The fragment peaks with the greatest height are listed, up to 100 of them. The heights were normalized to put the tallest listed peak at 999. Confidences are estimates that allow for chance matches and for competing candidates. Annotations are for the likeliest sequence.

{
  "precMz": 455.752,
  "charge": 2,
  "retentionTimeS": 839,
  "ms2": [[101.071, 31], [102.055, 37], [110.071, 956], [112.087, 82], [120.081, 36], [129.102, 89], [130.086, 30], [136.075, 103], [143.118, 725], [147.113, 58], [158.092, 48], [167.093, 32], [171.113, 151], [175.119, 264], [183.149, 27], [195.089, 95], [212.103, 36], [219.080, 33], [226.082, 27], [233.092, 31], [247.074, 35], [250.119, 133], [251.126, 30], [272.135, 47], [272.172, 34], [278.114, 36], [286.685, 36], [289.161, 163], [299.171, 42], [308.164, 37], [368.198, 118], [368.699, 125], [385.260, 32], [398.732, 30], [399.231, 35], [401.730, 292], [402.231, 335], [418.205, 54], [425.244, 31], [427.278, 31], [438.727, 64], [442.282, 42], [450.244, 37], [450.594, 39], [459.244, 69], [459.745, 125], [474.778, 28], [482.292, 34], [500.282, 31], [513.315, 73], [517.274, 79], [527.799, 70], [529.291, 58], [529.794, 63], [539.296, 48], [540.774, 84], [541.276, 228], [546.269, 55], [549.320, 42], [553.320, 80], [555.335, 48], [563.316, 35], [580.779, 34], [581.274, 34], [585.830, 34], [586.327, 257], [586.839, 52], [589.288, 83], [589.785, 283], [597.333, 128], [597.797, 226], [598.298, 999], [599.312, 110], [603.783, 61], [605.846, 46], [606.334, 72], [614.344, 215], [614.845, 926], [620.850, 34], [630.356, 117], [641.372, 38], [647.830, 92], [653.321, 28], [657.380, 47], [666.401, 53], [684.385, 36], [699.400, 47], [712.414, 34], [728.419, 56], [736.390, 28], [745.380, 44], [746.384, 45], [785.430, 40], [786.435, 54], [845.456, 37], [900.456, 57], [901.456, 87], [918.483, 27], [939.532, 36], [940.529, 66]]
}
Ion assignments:
147.113  y_1 +K
529.291  y_5
586.327  y_6 +G
699.400  y_7 +L
398.732  y_8^2+ +P
212.103  b_2 +NP
129.102  y_1-18
130.086  y_1-17
308.164  b_3-17
746.384  b_8-18
What it could be:
1. NPLGPDVAK, probability 90%
PTMs: none; Intensity explained: 6%; Cleavages seen: 5 of 8; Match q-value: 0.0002; Protein: 2,3-bisphosphoglycerate-independent phosphoglycerate mutase (gpmI, B2UMU5); Residues whose order the peaks leave open: P5-A8
Apparently also in the isolation window: HGIGRVDIVENR (3+, m/z 455.59): y_1 175.119, b_2 195.089, y_2 289.161, y_3 418.205, y_4 517.274, y_5 630.356, y_6 745.380

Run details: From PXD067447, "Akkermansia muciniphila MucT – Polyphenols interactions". Species of origin: Akkermansia muciniphila ATCC BAA-835. Recorded for this sample: strain: MucT (ATCC BAA-835); material: cells; medium: basal medium; treatment: vehicle control; time: 12 h. The proteins had been digested by trypsin. Fragment spectra were generated by HCD and measured on Orbitrap Exploris 480.